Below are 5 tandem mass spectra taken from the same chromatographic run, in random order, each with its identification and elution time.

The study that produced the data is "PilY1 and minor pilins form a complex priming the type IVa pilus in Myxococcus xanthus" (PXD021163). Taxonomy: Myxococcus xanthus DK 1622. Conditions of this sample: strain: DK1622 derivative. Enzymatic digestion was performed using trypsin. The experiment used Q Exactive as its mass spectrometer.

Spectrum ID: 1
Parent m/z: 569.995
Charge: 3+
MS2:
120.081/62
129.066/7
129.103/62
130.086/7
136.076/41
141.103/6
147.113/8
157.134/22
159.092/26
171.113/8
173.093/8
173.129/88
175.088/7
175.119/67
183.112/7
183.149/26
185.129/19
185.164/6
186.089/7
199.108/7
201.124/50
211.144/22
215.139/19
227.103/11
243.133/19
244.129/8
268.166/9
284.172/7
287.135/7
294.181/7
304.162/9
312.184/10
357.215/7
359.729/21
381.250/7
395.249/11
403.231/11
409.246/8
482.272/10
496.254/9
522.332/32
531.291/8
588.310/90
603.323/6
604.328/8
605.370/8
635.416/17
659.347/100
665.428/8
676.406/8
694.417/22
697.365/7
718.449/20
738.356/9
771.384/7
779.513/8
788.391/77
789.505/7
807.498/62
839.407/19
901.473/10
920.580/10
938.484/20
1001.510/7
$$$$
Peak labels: 129.066 is int. AG, 157.134 is int. AL-CO, 171.113 is int. PT-CO, 173.093 is int. TA, 175.119 is y1, 183.149 is a2, 185.129 is int. AL, 186.089 is int. GQ, 199.108 is int. PT, 211.144 is b2, 215.139 is int. TL, 243.133 is int. LE, 287.135 is y2-NH3, 304.162 is y2, 381.250 is a4, 403.231 is y3, 409.246 is b4, 522.332 is b5, 531.291 is y4, 588.310 is y5, 635.416 is b6, 659.347 is y6, 718.449 is b7-H2O, 788.391 is y7, 807.498 is b8, 901.473 is y8, 920.580 is b9
Proposed peptide: IPPTLITALEAGQVER
Posterior probability: 99%
Retention time: 85.4 min

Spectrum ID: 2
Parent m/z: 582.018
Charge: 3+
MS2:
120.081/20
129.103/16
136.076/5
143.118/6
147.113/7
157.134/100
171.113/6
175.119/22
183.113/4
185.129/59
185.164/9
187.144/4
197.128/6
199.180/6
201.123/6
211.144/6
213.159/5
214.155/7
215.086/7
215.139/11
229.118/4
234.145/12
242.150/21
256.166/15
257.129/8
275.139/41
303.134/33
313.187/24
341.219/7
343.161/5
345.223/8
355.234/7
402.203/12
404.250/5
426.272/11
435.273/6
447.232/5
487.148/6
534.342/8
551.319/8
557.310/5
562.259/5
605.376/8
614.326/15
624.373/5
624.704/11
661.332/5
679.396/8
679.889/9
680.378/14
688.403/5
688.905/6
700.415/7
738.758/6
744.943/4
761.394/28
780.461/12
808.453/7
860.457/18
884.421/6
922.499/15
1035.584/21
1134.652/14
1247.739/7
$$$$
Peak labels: 120.081 is imm. F, 129.103 is y1-H2O, 143.118 is int. GL-CO, 147.113 is y1, 157.134 is a2, 171.113 is int. GL, 183.113 is int. LS-H2O, 185.129 is b2, 185.164 is int. LV-CO, 201.123 is int. LS, 213.159 is int. LV, 214.155 is int. IQ-CO, 234.145 is y2, 242.150 is int. IQ, 256.166 is b3, 313.187 is int. AIQ, 341.219 is int. QLV, 355.234 is int. IQL, 404.250 is y4, 426.272 is int. LAIQ, 551.319 is y5, 624.373 is y11(2+), 679.396 is y12-H2O(2+), 679.889 is y12-NH3(2+), 688.403 is y12(2+), 688.905 is y12(2+)+i, 744.943 is y13(2+), 780.461 is y14(2+), 808.453 is y7, 922.499 is y8, 1035.584 is y9, 1134.652 is y10, 1247.739 is y11
Proposed peptide: ALAIQLVINKEFGLSK
Posterior probability: 99%
Retention time: 92.9 min

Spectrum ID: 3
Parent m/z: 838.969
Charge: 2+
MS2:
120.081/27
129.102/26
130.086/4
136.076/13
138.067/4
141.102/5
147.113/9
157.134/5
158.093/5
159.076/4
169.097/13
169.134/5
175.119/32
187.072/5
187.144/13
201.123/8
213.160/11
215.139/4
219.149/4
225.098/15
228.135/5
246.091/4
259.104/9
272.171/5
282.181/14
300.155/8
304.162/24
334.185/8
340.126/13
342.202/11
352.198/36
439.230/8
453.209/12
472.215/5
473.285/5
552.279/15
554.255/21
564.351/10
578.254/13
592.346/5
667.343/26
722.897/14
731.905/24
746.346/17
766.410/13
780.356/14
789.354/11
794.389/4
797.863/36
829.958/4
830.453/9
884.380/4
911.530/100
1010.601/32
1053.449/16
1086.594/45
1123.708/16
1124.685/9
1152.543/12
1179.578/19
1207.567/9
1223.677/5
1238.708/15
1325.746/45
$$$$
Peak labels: 158.093 is y1-NH3, 175.119 is y1, 187.144 is a2, 213.160 is int. IV, 215.139 is b2, 225.098 is int. HS, 228.135 is int. VQ, 300.155 is int. VEA, 334.185 is b3-H2O, 340.126 is int. HSD, 342.202 is int. IVE, 352.198 is b3, 439.230 is b4, 453.209 is int. LHSD, 473.285 is y4, 554.255 is b5, 667.343 is b6, 722.897 is y13-H2O(2+), 731.905 is y13(2+), 766.410 is b7, 829.958 is precursor-H2O(2+), 830.453 is precursor-NH3(2+), 911.530 is y8, 1010.601 is y9, 1238.708 is y11, 1325.746 is y12
Proposed peptide: TLHSDIVPIVEAVQR
Posterior probability: 99%
Retention time: 66.4 min

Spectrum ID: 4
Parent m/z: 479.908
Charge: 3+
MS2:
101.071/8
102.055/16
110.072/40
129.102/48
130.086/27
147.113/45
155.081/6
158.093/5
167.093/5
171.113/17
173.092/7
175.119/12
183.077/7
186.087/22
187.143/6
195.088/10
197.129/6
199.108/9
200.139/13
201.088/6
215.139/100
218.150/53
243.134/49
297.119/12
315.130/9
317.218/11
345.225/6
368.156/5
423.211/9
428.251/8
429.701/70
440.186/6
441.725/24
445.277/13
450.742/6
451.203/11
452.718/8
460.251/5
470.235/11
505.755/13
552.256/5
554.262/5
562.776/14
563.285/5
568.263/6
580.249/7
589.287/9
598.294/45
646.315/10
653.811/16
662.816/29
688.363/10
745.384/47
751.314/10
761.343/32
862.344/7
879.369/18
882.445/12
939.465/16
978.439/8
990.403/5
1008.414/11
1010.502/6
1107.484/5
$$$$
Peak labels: 101.071 is imm. Q, 102.055 is imm. E, 110.072 is imm. H, 129.102 is y1-H2O, 130.086 is y1-NH3, 147.113 is y1, 158.093 is int. AN-CO, 167.093 is int. GH-CO, 171.113 is int. VA, 173.092 is int. EA-CO, 183.077 is int. EA-H2O, 186.087 is int. AN, 195.088 is int. GH, 200.139 is y2-H2O, 201.088 is int. EA, 215.139 is a2, 218.150 is y2, 243.134 is b2, 297.119 is int. EAN-H2O, 315.130 is int. EAN, 317.218 is y3, 428.251 is y4-NH3, 441.725 is y9(2+), 445.277 is y4, 470.235 is y10(2+), 505.755 is y11(2+), 554.262 is y12-NH3(2+), 562.776 is y12(2+), 589.287 is y13-H2O(2+), 598.294 is y13(2+), 653.811 is y14-H2O(2+), 662.816 is y14(2+), 688.363 is y7, 745.384 is y8, 882.445 is y9, 939.465 is y10, 1010.502 is y11
Proposed peptide: IEANAGHGGADQVAK
Posterior probability: 99%
Retention time: 10.0 min

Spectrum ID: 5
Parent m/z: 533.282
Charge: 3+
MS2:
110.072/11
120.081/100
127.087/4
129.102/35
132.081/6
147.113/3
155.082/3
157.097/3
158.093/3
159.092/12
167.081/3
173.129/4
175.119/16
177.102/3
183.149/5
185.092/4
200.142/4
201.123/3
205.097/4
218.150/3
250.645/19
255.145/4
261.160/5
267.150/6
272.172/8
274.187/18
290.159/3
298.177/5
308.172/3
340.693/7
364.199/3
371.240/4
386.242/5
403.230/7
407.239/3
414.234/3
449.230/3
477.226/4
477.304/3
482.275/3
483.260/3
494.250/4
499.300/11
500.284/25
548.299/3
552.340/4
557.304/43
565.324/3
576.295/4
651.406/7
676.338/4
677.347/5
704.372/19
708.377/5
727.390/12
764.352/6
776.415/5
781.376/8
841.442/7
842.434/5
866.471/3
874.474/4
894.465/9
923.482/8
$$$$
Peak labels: 110.072 is imm. H, 120.081 is imm. F, 127.087 is int. GP-CO, 155.082 is int. GP, 158.093 is y1-NH3, 159.092 is imm. W, 175.119 is y1, 177.102 is int. FG-CO, 205.097 is int. FG, 250.645 is y4(2+), 261.160 is int. LF, 274.187 is y2, 308.172 is int. GLH, 403.230 is y3, 407.239 is int. GLHV, 482.275 is y4-H2O, 483.260 is y4-NH3, 494.250 is b4, 500.284 is y4, 557.304 is y5, 704.372 is y6, 781.376 is b7, 866.471 is a8, 874.474 is y8, 894.465 is b8
Proposed peptide: WGLHVMGLFGPEVR
Posterior probability: 99%
Retention time: 87.9 min